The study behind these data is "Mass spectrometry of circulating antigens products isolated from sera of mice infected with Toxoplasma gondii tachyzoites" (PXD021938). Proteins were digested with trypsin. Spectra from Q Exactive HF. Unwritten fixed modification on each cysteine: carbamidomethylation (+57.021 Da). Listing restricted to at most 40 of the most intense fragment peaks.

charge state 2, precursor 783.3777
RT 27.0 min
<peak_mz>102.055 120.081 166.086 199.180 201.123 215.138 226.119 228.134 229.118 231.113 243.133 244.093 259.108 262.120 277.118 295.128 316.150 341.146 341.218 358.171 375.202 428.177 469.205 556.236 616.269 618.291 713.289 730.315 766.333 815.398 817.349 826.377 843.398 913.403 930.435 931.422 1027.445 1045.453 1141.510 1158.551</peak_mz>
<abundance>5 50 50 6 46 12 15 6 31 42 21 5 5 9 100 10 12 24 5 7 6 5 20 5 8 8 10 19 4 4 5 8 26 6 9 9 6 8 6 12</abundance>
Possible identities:
- DLSPQDQFNLIEF: 99%
Elemental formula: C71H104N16O24
Precursor mass error: -0.1 ppm
Cleavages seen: 7 of 12
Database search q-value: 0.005
Observed mass: 1564.741 Da
Specificity: one end was not made by the enzyme
Residues whose order the peaks leave open: D1-L2, P4-F8
Annotated peaks:
102.055 → imm E
120.081 → imm F
166.086 → y1
201.123 → a2
215.138 → int. IE-CO
226.119 → int. PQ
228.134 → int. NL
229.118 → b2
243.133 → int. IE
244.093 → int. QD
262.120 → int. FN
277.118 → y2-H2O
295.128 → y2
316.150 → b3
341.146 → int. PQD
341.218 → int. NLI
375.202 → int. FNL
428.177 → int. SPQD
469.205 → int. PQDQ
616.269 → int. PQDQF
730.315 → int. PQDQFN
766.333 → b7-H2O
913.403 → b8-H2O
931.422 → b8
1027.445 → b9-H2O
1045.453 → b9
1141.510 → b10-NH3
1158.551 → b10